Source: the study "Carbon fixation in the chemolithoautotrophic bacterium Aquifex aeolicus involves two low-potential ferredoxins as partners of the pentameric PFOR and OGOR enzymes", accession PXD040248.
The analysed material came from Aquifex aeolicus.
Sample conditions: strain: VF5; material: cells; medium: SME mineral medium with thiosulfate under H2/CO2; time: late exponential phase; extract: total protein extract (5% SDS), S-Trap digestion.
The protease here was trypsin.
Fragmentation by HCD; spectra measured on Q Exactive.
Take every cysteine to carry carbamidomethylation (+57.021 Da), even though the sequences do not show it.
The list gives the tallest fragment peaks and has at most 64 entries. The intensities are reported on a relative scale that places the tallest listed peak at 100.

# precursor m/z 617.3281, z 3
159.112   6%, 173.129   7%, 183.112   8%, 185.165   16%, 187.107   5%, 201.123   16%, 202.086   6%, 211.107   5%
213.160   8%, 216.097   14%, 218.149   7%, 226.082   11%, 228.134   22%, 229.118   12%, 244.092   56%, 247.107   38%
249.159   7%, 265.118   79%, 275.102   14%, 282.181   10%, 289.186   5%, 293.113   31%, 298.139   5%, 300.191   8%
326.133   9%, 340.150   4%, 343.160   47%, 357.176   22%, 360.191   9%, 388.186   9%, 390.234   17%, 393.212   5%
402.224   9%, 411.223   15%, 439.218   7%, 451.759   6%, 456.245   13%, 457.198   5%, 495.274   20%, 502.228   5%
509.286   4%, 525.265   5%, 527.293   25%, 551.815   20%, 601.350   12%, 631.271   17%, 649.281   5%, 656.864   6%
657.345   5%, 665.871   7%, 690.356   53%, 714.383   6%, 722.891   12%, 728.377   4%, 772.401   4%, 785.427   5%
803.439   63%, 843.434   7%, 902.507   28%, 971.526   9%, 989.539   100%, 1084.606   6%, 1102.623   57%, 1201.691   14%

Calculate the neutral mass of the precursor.
1848.962 Da, obtained as 3 × (m/z − 1.00728).

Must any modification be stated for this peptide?
No, none to report.

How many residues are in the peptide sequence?
Peptide length = 16 residues.

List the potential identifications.
EYINEVISVIYHTAAK
Probability: 99%

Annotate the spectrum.
185.165  int VI-28
187.107  y4-17^2
201.123  y2-17
211.107  int EV-18
213.160  int VI
216.097  int NE-28
218.149  y2
226.082  int NE-18
228.134  int IN
229.118  int EV
244.092  int NE
265.118  a2
275.102  b2-18
282.181  int VIS-18
289.186  y3
293.113  b2
300.191  int VIS
343.160  int NEV
357.176  int INE
388.186  b3-18
390.234  y4
402.224  y7^2
451.759  y8^2
456.245  int INEV
495.274  y9^2
502.228  b4-18
509.286  y5-18
527.293  y5
551.815  y10^2
601.350  y11^2
631.271  b5-18
649.281  b5
656.864  y12-18^2
665.871  y12^2
690.356  y6
714.383  y13-17^2
722.891  y13^2
785.427  y7-18
803.439  y7
902.507  y8
971.526  y9-18
989.539  y9
1084.606  y10-18
1102.623  y10
1201.691  y11

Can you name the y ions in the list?
y2, y3, y4, y5, y6, y7, y8, y9, y10, y11, y12 and y13.